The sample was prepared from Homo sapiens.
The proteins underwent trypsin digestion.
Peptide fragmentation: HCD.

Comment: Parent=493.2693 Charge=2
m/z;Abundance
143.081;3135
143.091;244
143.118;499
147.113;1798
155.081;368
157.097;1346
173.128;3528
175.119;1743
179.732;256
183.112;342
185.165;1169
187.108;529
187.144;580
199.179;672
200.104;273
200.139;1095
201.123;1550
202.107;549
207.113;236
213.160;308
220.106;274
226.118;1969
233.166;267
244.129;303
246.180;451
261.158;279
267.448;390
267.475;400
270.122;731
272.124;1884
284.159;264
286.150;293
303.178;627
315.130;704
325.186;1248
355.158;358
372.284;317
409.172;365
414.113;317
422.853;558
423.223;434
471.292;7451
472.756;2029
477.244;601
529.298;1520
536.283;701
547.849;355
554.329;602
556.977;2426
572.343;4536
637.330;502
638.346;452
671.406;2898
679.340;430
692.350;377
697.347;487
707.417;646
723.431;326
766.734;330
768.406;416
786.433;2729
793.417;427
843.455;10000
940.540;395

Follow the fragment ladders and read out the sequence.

Precursor m/z 493.2693 at 2+ works out to 984.524 Da neutral mass.

y ions: C-terminus first, starting mass water plus a proton (19.018):
y1 147.113: +128.095 = K
y2 246.180: +99.067 = V
y4 471.292: +225.112 = a gap (could be P + Q, in either order)
y5 572.343: +101.051 = T
y6 671.406: +99.063 = V
y7 786.433: +115.027 = D
y8 843.455: +57.022 = G
Step from the final y ion to the whole peptide (MH+): 142.08 = maybe A + A

Stepping through the b ions from the N-terminus, beginning from a proton (1.007):
b? 143.081: +142.074 = maybe A + A
b? 200.104: +57.023 = G
b? 315.130: +115.026 = D

These singly charged ions give only part of the sequence: <gap 142.074>GDVT<gap 225.112>VK.

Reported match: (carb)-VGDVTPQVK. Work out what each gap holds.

142.074 Da is (carb)-V, whose residues add up to 142.074.
225.112 Da is PQ, whose residues add up to 225.111.
Total: 984.524 Da calculated, 984.524 Da from the precursor.

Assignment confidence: 99%
Annotation: b(1) (143.081); y(1) (147.113); int(VT-CO) (173.128); int(VT-H2O) (183.112); b(2) (200.104); int(VT) (201.123); int(PQ) (226.118); y(2) (246.180); int(GDV) (272.124); b(3) (315.130); int(PQV) (325.186); y(4) (471.292); y(5)-H2O (554.329); y(5) (572.343); y(6) (671.406); y(7) (786.433); y(8) (843.455)